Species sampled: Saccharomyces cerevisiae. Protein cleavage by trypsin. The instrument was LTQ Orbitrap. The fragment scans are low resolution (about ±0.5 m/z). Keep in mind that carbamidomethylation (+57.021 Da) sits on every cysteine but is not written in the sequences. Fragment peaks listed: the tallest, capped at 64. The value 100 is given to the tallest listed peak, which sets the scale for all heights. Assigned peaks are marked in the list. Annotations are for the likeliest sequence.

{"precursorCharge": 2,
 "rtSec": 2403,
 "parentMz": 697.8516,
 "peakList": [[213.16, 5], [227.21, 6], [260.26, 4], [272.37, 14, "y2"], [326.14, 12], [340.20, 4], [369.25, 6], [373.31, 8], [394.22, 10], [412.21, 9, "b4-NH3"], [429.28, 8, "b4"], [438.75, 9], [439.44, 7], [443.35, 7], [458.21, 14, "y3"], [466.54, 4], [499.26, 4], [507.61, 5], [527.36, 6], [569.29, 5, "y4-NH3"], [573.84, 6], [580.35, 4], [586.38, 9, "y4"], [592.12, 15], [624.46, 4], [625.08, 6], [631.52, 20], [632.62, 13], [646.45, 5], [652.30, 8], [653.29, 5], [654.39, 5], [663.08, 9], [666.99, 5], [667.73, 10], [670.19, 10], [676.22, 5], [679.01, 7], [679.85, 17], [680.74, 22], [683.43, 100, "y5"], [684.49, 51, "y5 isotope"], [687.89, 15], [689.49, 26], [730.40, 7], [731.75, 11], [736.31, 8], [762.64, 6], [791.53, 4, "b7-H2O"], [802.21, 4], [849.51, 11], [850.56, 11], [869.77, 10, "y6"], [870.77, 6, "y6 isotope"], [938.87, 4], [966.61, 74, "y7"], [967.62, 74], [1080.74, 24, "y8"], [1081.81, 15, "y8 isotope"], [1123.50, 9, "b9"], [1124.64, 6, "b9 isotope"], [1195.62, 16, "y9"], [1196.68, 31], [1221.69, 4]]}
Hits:
1) AKDNPWPQWPR, probability 99%
Formula: C65H91N19O16
Calculated monoisotopic mass: 1393.6891 Da
Bonds covered: 8 of 10
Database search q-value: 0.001
Neutral mass: 1393.689 Da